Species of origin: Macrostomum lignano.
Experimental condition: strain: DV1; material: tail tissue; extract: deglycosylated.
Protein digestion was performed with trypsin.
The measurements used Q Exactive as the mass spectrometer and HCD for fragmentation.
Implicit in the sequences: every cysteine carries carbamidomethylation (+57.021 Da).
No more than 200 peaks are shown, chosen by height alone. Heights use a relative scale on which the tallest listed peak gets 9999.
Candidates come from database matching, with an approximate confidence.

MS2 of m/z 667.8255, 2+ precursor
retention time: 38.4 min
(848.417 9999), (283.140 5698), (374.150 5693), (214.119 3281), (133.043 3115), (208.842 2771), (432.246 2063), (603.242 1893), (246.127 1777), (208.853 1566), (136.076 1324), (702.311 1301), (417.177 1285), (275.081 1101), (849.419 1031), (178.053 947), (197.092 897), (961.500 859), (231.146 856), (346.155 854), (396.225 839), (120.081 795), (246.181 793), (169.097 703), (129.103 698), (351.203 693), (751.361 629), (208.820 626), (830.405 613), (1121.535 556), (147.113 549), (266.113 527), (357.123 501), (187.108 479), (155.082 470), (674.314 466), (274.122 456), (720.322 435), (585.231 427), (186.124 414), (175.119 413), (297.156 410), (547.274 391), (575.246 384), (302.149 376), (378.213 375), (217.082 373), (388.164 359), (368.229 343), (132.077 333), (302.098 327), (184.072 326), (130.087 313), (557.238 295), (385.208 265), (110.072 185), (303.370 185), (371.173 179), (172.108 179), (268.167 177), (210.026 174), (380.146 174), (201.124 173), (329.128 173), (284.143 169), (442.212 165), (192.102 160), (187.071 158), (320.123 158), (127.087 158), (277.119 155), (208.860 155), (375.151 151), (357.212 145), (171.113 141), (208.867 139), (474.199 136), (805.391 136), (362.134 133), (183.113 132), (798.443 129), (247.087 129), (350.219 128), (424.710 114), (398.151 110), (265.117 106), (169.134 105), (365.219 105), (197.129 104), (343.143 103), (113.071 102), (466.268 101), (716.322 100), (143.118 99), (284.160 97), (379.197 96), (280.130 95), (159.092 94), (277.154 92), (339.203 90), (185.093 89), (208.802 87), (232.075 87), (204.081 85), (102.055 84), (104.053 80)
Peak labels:
m/z 147.113: y1+ +K
m/z 246.181: y2+ +V
m/z 432.246: y4+ +GE
m/z 547.274: y5+ +D
m/z 751.361: y7+ +GF
m/z 848.417: y8+ +P
m/z 424.710: y8++
m/z 961.500: y9+ +I
m/z 1121.535: y10+ +C
m/z 214.119: b2+ +VN
m/z 374.150: b3+ +C
m/z 129.103: y1-H2O+
m/z 130.087: y1-NH3+
m/z 357.212: y3-H2O+
m/z 830.405: y8-H2O+
m/z 197.092: b2-NH3+
m/z 357.123: b3-NH3+
m/z 186.124: a2+
m/z 346.155: a3+
m/z 127.087: int. PG-CO
m/z 155.082: int. PG
m/z 187.071: int. GE
m/z 246.127: int. CI-CO
m/z 247.087: int. NC-CO
m/z 268.167: int. IPG
m/z 274.122: int. CI
m/z 275.081: int. NC
m/z 302.098: int. DGE
m/z 302.149: int. PGF
m/z 320.123: int. GFD
m/z 371.173: int. CIP
m/z 388.164: int. NCI
m/z 417.177: int. PGFD
m/z 474.199: int. PGFDG
m/z 603.242: int. PGFDGE
m/z 102.055: imm(E)
m/z 120.081: imm(F)
m/z 133.043: imm(C(cam))
m/z 375.151: b3+ isotope
m/z 849.419: y8+ isotope
Rank 1: VNCIPGFDGEVK - very strong
PTMs: only the fixed ones
Chemical formula: C58H91N15O19S
Calculated mass: 1333.6336 Da
Explained intensity: 61%
Bond coverage: 8 of 11
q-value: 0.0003
Neutral mass: 1333.636 Da